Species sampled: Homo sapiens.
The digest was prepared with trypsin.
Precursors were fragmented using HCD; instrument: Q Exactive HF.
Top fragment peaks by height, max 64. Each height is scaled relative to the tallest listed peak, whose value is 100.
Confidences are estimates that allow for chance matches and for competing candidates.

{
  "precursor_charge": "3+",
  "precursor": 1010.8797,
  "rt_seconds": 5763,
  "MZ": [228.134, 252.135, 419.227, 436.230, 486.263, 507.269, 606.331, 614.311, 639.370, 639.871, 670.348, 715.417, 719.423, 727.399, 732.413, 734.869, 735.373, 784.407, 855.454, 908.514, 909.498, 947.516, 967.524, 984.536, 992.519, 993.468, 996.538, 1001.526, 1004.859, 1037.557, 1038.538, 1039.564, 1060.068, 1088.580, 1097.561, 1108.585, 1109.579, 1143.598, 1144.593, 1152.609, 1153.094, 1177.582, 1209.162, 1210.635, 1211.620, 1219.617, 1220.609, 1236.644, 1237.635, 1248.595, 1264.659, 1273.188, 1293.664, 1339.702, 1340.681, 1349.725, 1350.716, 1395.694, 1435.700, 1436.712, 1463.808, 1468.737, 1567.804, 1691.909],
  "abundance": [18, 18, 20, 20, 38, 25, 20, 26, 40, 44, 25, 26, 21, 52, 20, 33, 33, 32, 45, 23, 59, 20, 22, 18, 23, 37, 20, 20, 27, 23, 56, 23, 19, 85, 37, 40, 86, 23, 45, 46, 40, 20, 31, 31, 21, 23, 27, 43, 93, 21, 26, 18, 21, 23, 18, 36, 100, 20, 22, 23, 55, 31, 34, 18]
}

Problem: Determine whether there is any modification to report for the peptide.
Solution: Yes. Modification list: carbamidomethylation on H20.

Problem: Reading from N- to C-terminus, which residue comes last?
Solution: R, that is, arginine.

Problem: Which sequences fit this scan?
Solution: KLEDQLQGGQLEEVILQAEH[Carbamidomethyl]ELNLAR - 0.85

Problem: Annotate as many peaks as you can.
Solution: 715.417: y6, 909.498: y7 +H[Carbamidomethyl], 1038.538: y8 +E, 1109.579: y9 +A, 1237.635: y10 +Q, 1350.716: y11 +L, 1463.808: y12 +I, 732.413: y12^2, 1691.909: y14 +EV, 967.524: y16^2 +LE, 1060.068: y18^2 +GQ, 1088.580: y19^2 +G, 1152.609: y20^2 +Q, 1209.162: y21^2 +L, 1273.188: y22^2 +Q, 486.263: b4, 614.311: b5 +Q, 727.399: b6 +L, 855.454: b7 +Q, 1097.561: b10 +GGQ, 1210.635: b11 +L, 1339.702: b12 +E, 670.348: b12^2, 1468.737: b13 +E, 734.869: b13^2, 1567.804: b14 +V, 784.407: b14^2, 1219.617: y10-H2O, 1220.609: y10-NH3, 1143.598: y20-H2O^2, 1264.659: y22-NH3^2, 419.227: b7-H2O^2, 1004.859: precursor-H2O^3, 228.134: int. LN, 735.373: b13^2 13C

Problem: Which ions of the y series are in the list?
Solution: y6, y7, y8, y9, y10, y11, y12, y14, y16, y18, y19, y20, y21 and y22.